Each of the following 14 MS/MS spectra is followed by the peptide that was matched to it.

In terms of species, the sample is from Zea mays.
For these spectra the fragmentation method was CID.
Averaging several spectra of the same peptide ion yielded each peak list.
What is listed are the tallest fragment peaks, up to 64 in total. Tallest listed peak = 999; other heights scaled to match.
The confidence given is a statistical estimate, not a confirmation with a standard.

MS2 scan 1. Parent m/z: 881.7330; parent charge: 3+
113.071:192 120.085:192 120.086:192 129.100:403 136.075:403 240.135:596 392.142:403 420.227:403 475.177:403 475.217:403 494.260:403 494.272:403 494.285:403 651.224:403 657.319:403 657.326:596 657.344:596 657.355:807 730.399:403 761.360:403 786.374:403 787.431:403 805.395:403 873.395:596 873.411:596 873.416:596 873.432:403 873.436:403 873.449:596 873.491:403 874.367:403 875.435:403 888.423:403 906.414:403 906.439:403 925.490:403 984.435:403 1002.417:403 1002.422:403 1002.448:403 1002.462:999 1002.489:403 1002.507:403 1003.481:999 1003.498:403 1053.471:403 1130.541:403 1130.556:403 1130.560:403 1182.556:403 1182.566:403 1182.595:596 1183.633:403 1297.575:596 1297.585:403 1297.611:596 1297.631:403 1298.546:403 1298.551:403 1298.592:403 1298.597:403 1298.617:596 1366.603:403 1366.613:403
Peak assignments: 494.272 (y4) | 657.344 (y5) | 786.374 (y6) | 873.411 (y7) | 1002.448 (y8) | 1130.541 (y9) | 805.395 (b7) | 906.439 (b8) | 1053.471 (b9) | 1182.556 (b10) | 1297.575 (b11) | 420.227 (y3-NH3) | 984.435 (y8-H2O) | 888.423 (b8-H2O) | 1366.603 (b12-H2O) | 392.142 (FED internal) | 136.075 (imm(Y))
Best match: [Acetyl]-AYGDRVTTFEDSEKESEYGYVR
Assignment confidence: very strong, 99%
PTMs: acetylation on the N-terminus
Elemental formula: C115H167N29O43

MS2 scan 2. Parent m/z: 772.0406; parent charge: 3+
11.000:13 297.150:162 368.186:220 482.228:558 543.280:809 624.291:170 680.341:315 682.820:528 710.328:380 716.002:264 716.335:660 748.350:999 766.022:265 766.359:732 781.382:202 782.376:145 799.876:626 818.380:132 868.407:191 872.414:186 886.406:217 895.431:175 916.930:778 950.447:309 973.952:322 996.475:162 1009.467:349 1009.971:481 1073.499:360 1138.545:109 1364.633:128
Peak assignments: 543.280 (y5) | 680.341 (y6) | 781.382 (y7) | 895.431 (y8) | 996.475 (y9) | 1138.545 (y11) | 1364.633 (y13) | 682.820 (y13^2+) | 799.876 (y15^2+) | 868.407 (y16^2+) | 916.930 (y17^2+) | 973.952 (y18^2+) | 1009.467 (y19^2+) | 1073.499 (y20^2+) | 716.002 (y20^3+) | 748.350 (y21^3+) | 297.150 (b3) | 368.186 (b4) | 482.228 (b5) | 716.335 (b7) | 950.447 (b9) | 624.291 (b12^2+) | 710.328 (b14^2+) | 886.406 (b17^2+) | 766.022 (prec-H2O^3+) | 766.359 (prec-NH3^3+) | 782.376 (y7 13C) | 1009.971 (y19^2+ 13C)
Best match: APQANPHPHPEAATNTHPEAAR
Assignment confidence: very strong, 98%
PTMs: none
Elemental formula: C98H148N34O32

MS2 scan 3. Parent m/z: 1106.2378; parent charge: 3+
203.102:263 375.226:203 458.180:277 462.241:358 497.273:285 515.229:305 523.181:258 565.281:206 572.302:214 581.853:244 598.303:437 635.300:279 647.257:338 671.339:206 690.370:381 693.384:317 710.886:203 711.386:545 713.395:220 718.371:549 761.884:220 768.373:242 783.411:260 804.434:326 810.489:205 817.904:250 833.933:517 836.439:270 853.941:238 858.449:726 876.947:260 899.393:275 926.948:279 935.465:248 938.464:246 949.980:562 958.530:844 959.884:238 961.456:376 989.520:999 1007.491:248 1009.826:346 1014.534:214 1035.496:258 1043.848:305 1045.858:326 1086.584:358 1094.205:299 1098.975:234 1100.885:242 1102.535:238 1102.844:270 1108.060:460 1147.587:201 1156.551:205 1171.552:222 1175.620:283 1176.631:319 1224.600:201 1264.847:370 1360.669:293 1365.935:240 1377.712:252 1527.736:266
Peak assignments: 375.226 (y3) | 462.241 (y4) | 690.370 (y6) | 989.520 (y8) | 1175.620 (y10) | 1377.712 (y12) | 949.980 (y17^2+) | 497.273 (b6) | 598.303 (b7) | 711.386 (b8) | 858.449 (b9) | 1014.534 (b11) | 1360.669 (y12-NH3) | 1171.552 (y21-H2O^2+) | 693.384 (b8-H2O) | 1176.631 (y10 13C)
Best match: AVTPGATIFVGQYLFTGSETTSVWLEVSEVK
Assignment confidence: strong, 90%
PTMs: none
Elemental formula: C153H234N34O48

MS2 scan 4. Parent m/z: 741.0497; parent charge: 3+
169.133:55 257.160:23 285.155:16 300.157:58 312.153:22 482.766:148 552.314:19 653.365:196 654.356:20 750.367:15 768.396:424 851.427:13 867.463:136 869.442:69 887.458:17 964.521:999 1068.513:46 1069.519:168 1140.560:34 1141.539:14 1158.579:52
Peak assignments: 552.314 (y4) | 653.365 (y5) | 768.396 (y6) | 867.463 (y7) | 964.521 (y8) | 482.766 (y8^2+) | 285.155 (b4) | 887.458 (b10) | 1158.579 (b13) | 869.442 (b10-H2O) | 1140.560 (b13-H2O) | 257.160 (a4) | 312.153 (PVD internal)
Best match: AGGVETGTLTVDGVPVDTYLTR
Assignment confidence: strong, 90%
PTMs: none
Elemental formula: C96H157N25O35

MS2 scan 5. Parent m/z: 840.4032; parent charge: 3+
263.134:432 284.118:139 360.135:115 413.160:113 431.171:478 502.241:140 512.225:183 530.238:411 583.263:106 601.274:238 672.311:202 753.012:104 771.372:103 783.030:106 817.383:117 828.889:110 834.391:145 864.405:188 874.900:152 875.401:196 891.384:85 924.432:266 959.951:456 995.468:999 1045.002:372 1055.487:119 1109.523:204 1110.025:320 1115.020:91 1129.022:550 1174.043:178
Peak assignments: 263.134 (y2) | 891.384 (y8) | 817.383 (y15^2+) | 874.900 (y16^2+) | 924.432 (y17^2+) | 959.951 (y18^2+) | 995.468 (y19^2+) | 1045.002 (y20^2+) | 1109.523 (y21^2+) | 1174.043 (y22^2+) | 783.030 (y22^3+) | 431.171 (b4) | 530.238 (b5) | 601.274 (b6) | 672.311 (b7) | 771.372 (b8) | 1055.487 (b21^2+) | 1129.022 (b22^2+) | 284.118 (b3-H2O) | 413.160 (b4-H2O) | 512.225 (b5-H2O) | 502.241 (a5) | 834.391 (prec-H2O^3+) | 360.135 (TEE internal) | 875.401 (y16^2+ 13C) | 1110.025 (y21^2+ 13C)
Best match: ATEEVAAVDAHAHNLVEHGSAFPF
Assignment confidence: very strong, 99%
PTMs: none
Elemental formula: C112H163N31O36

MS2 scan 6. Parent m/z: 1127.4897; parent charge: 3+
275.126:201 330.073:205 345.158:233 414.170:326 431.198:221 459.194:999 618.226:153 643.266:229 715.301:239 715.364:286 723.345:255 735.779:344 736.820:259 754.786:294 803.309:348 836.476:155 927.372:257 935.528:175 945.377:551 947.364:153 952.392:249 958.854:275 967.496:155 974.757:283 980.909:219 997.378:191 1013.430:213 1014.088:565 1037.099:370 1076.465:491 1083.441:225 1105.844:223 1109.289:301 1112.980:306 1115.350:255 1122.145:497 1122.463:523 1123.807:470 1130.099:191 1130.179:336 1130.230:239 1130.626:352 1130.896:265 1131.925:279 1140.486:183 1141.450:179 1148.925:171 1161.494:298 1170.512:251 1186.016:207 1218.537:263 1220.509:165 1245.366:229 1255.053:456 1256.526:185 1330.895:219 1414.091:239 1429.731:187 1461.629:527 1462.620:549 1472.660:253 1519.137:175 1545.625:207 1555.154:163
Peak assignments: 1076.465 (y17^2+) | 1161.494 (y19^2+) | 1218.537 (y20^2+) | 1461.629 (y25^2+) | 345.158 (b3) | 459.194 (b4) | 643.266 (b6) | 803.309 (b7) | 945.377 (b9) | 1545.625 (y27-NH3^2+) | 927.372 (b9-H2O) | 1140.486 (b11-H2O) | 1141.450 (b11-NH3) | 1122.463 (b20-H2O^2+) | 431.198 (a4)
Best match: C[Carbamidomethyl]IANPSC[Carbamidomethyl]AANVAC[Carbamidomethyl]LNTC[Carbamidomethyl]NNRPDETEC[Carbamidomethyl]QIK
Assignment confidence: strong, 90%
PTMs: carbamidomethylation on C1, carbamidomethylation on C7, carbamidomethylation on C13, carbamidomethylation on C17 and carbamidomethylation on C26
Elemental formula: C132H218N44O50S5

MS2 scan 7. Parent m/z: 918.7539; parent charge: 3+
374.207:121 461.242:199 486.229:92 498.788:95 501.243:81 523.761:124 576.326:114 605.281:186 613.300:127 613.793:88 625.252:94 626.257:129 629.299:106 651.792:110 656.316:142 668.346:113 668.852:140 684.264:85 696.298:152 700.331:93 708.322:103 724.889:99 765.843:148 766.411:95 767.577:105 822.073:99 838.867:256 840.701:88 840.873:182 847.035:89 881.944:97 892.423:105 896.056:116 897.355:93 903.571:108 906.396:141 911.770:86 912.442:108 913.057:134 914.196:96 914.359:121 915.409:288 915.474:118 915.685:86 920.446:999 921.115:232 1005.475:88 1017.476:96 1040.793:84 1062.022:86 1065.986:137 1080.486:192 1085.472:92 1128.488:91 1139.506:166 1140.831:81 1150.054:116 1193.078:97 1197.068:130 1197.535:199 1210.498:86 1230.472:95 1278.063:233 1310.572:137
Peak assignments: 501.243 (y3) | 629.299 (y4) | 700.331 (y5) | 915.409 (y7) | 613.300 (y9^2+) | 1278.063 (y20^2+) | 625.252 (b5) | 696.298 (b6) | 838.867 (b14^2+) | 920.446 (b15^2+) | 913.057 (prec-NH3^3+) | 613.793 (y9^2+ 13C)
Best match: AQYDFAIEHPEEVFYNTAQYYR
Assignment confidence: strong, 90%
PTMs: none
Elemental formula: C128H172N30O39

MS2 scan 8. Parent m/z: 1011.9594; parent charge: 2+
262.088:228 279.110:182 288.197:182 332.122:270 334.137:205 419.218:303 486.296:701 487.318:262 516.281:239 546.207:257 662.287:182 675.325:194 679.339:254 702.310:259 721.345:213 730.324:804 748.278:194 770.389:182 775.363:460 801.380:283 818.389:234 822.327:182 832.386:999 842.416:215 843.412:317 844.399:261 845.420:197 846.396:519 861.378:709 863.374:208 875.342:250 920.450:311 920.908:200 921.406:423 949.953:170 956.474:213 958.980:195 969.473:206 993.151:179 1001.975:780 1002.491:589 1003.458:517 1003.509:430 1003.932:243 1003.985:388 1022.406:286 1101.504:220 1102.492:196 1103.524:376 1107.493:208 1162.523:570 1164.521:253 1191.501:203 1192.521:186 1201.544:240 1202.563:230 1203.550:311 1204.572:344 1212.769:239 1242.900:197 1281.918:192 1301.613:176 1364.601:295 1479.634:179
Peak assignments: 288.197 (y2) | 486.296 (y4) | 775.363 (y6) | 832.386 (y7) | 1002.491 (y9) | 1162.523 (y10) | 1364.601 (y12) | 1479.634 (y13) | 846.396 (y15^2+) | 332.122 (b3) | 730.324 (b7) | 861.378 (b8) | 1191.501 (b11) | 1003.458 (prec-NH3^2+) | 1003.509 (y9 13C) | 1192.521 (b11 13C)
Best match: AMEVLDAMC[Carbamidomethyl]GLGC[Carbamidomethyl]EPTIR
Assignment confidence: very strong, 99%
PTMs: carbamidomethylation on C9 and carbamidomethylation on C13
Elemental formula: C82H139N23O28S4

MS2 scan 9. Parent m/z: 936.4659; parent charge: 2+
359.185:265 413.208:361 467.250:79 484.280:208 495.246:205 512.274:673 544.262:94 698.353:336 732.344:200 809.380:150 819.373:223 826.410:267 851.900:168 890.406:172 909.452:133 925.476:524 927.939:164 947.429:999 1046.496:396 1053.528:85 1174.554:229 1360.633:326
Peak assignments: 359.185 (y3) | 544.262 (y6) | 732.344 (y8) | 819.373 (y9) | 890.406 (y10) | 947.429 (y11) | 1046.496 (y12) | 1174.554 (y13) | 1360.633 (y14) | 413.208 (b4) | 512.274 (b5) | 698.353 (b6) | 826.410 (b7) | 925.476 (b8) | 1053.528 (b10) | 495.246 (b5-NH3) | 809.380 (b7-NH3) | 484.280 (a5) | 927.939 (prec-NH3^2+)
Best match: AVNQVWQVGASSTGGAPDK
Assignment confidence: very strong, 99%
PTMs: none
Elemental formula: C80H126N24O28

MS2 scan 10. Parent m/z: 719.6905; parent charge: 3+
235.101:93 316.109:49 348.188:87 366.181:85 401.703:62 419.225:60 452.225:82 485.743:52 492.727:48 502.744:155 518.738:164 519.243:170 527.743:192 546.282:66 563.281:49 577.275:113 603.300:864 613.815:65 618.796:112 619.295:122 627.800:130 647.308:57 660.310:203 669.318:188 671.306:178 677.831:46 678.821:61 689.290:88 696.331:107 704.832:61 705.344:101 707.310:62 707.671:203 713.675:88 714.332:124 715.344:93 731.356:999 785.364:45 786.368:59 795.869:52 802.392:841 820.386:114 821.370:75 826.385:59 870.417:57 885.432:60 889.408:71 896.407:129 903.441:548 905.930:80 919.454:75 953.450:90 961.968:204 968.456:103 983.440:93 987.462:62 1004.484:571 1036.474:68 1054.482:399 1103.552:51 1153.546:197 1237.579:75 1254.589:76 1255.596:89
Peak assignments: 546.282 (y4) | 603.300 (y5) | 731.356 (y6) | 366.181 (y6^2+) | 802.392 (y7) | 401.703 (y7^2+) | 903.441 (y8) | 452.225 (y8^2+) | 1004.484 (y9) | 502.744 (y9^2+) | 1103.552 (y10) | 961.968 (y19^2+) | 235.101 (b2) | 348.188 (b3) | 419.225 (b4) | 671.306 (b6) | 896.407 (b9) | 983.440 (b10) | 1054.482 (b11) | 527.743 (b11^2+) | 1153.546 (b12) | 577.275 (b12^2+) | 1254.589 (b13) | 627.800 (b13^2+) | 714.332 (y6-NH3) | 785.364 (y7-NH3) | 885.432 (y8-H2O) | 987.462 (y9-NH3) | 953.450 (y19-NH3^2+) | 1036.474 (b11-H2O) | 518.738 (b11-H2O^2+) | 618.796 (b13-H2O^2+) | 669.318 (b14-H2O^2+) | 704.832 (b15-H2O^2+) | 713.675 (prec-H2O^3+) | 316.109 (GEE internal) | 519.243 (b11-H2O^2+ 13C) | 619.295 (b13-H2O^2+ 13C) | 705.344 (b15-H2O^2+ 13C) | 715.344 (y6-NH3 13C) | 1255.596 (b13 13C)
Best match: AYLADHPGASAVTTAQGEELR
Assignment confidence: very strong, 99%
PTMs: none
Elemental formula: C92H145N27O33

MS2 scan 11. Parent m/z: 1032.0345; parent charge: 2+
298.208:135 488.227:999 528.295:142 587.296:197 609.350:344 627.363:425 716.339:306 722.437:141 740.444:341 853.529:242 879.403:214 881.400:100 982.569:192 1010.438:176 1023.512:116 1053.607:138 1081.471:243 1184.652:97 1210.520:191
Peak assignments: 488.227 (y4) | 587.296 (y5) | 716.339 (y6) | 879.403 (y7) | 1010.438 (y8) | 1081.471 (y9) | 1210.520 (y10) | 298.208 (b3) | 528.295 (b5) | 627.363 (b6) | 740.444 (b7) | 853.529 (b8) | 982.569 (b9) | 1053.607 (b10) | 1184.652 (b11) | 609.350 (b6-H2O) | 722.437 (b7-H2O) | 1023.512 (prec-NH3^2+)
Best match: AILETVLLEAMYEVPDEK
Assignment confidence: very strong, 99%
PTMs: none
Elemental formula: C93H151N19O31S

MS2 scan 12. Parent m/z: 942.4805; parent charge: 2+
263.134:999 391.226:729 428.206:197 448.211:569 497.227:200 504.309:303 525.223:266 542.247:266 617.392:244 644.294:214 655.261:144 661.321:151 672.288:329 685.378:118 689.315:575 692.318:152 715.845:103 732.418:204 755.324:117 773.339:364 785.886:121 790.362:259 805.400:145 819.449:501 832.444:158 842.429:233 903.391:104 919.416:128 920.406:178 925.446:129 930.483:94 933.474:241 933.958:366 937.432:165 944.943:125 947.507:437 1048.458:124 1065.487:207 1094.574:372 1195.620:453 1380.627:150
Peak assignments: 263.134 (y2) | 391.226 (y3) | 504.309 (y4) | 617.392 (y5) | 732.418 (y6) | 819.449 (y7) | 947.507 (y8) | 1094.574 (y9) | 1195.620 (y10) | 785.886 (y13^2+) | 842.429 (y14^2+) | 428.206 (b4) | 542.247 (b5) | 689.315 (b6) | 790.362 (b7) | 937.432 (b8) | 1065.487 (b9) | 1380.627 (b12) | 930.483 (y8-NH3) | 525.223 (b5-NH3) | 672.288 (b6-NH3) | 773.339 (b7-NH3) | 919.416 (b8-H2O) | 920.406 (b8-NH3) | 1048.458 (b9-NH3) | 661.321 (a6) | 933.958 (prec-NH3^2+)
Best match: AELNNFTFQSDILKPF
Assignment confidence: very strong, 99%
PTMs: none
Elemental formula: C88H130N20O26

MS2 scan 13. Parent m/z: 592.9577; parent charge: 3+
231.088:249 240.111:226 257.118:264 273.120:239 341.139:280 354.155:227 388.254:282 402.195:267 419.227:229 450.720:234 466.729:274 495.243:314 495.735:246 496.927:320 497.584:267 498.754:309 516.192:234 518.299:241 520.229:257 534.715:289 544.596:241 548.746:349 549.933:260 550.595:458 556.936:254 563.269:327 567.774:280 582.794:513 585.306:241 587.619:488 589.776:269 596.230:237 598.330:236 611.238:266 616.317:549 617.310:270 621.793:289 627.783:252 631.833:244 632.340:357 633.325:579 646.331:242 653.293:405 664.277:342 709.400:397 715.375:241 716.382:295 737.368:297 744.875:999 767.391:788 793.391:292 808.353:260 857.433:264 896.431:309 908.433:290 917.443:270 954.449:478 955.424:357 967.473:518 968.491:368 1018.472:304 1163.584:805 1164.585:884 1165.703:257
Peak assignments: 767.391 (y7) | 896.431 (y8) | 967.473 (y9) | 1163.584 (y11) | 631.833 (y12^2+) | 744.875 (y14^2+) | 496.927 (y14^3+) | 632.340 (y12^2+ 13C) | 968.491 (y9 13C) | 1164.585 (y11 13C)
Best match: AGC[Carbamidomethyl]PEVPVAEGSHEPLK
Assignment confidence: strong, 90%
PTMs: carbamidomethylation on C3
Elemental formula: C76H121N21O26S

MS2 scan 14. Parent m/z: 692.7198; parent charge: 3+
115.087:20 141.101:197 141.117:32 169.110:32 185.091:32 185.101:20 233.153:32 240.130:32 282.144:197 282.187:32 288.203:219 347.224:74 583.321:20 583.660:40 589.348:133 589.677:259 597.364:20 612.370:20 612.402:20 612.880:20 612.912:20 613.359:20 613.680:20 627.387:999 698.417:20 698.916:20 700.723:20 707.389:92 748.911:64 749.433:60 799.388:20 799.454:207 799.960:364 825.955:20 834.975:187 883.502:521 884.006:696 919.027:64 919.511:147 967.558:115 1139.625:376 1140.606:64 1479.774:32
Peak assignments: 288.203 (y2) | 627.387 (y5) | 612.370 (y10^2+) | 698.417 (y12^2+) | 748.911 (y13^2+) | 799.454 (y14^2+) | 834.975 (y15^2+) | 883.502 (y16^2+) | 919.027 (y17^2+) | 967.558 (y18^2+) | 240.130 (b3) | 1479.774 (y13-NH3) | 825.955 (y15-H2O^2+) | 115.087 (a2) | 612.880 (y10^2+ 13C) | 698.916 (y12^2+ 13C) | 799.960 (y14^2+ 13C) | 884.006 (y16^2+ 13C)
Best match: AAPAPATTGDLLRVDPLELR
Assignment confidence: very strong, 99%
PTMs: none
Elemental formula: C91H154N26O29